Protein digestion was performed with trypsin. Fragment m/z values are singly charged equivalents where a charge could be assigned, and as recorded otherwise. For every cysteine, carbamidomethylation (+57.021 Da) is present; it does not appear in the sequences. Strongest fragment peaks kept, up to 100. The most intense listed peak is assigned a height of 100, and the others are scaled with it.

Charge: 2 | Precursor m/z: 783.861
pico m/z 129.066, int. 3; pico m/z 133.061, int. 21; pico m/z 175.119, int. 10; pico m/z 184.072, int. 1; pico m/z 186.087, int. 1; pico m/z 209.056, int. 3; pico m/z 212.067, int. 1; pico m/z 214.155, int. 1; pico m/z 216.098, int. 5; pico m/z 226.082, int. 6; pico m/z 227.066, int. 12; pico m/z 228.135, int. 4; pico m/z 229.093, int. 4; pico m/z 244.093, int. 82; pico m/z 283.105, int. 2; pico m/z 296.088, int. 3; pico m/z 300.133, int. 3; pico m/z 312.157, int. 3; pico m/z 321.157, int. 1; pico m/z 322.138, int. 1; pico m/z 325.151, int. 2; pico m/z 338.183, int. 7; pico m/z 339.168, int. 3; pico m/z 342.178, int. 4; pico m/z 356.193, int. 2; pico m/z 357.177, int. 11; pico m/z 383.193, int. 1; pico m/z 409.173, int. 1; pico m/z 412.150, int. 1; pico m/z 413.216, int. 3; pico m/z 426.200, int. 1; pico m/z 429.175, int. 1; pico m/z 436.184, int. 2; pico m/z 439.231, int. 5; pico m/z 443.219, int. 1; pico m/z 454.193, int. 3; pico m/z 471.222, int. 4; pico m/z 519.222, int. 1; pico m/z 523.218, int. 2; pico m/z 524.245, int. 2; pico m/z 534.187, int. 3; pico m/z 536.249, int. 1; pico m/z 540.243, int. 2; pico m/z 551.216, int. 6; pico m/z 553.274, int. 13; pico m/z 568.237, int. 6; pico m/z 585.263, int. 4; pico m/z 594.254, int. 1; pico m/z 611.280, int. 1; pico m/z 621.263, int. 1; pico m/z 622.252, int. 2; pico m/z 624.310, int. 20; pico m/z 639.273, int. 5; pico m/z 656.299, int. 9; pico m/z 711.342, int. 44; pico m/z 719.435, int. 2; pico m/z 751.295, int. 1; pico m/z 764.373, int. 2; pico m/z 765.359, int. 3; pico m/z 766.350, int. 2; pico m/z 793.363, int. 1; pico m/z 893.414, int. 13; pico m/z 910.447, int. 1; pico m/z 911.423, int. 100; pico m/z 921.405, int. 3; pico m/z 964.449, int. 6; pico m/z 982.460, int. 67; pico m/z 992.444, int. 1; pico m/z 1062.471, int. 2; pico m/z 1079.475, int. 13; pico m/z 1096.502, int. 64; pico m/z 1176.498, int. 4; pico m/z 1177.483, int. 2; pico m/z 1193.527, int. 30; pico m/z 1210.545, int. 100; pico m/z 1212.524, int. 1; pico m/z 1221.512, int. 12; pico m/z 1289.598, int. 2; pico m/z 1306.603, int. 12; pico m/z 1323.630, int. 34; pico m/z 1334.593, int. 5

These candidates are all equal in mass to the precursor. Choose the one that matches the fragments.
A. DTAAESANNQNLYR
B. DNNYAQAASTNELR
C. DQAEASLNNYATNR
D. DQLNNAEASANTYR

D fits best.

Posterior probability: 0.99
Peak identities: 175.119 y(1) +R, 338.183 y(2) +Y, 439.231 y(3) +T, 553.274 y(4) +N, 624.310 y(5) +A, 711.342 y(6) +S, 911.423 y(8) +EA, 982.460 y(9) +A, 1096.502 y(10) +N, 1210.545 y(11) +N, 1323.630 y(12) +L, 244.093 b(2) +DQ, 357.177 b(3) +L, 471.222 b(4) +N, 585.263 b(5) +N, 656.299 b(6) +A, 321.157 y(2)-NH3, 536.249 y(4)-NH3, 764.373 y(7)-H2O, 765.359 y(7)-NH3, 893.414 y(8)-H2O, 964.449 y(9)-H2O, 1079.475 y(10)-NH3, 540.243 y(10)-NH3++, 1193.527 y(11)-NH3, 1306.603 y(12)-NH3, 226.082 b(2)-H2O, 227.066 b(2)-NH3, 339.168 b(3)-H2O, 454.193 b(4)-NH3, 568.237 b(5)-NH3, 639.273 b(6)-NH3, 1212.524 b(12)-NH3, 216.098 a(2), 186.087 int. NA, 228.135 int. LN, 229.093 int. NN, 300.133 int. NNA, 342.178 int. LNN, 356.193 int. QLN, 413.216 int. LNNA, 429.175 int. NNAE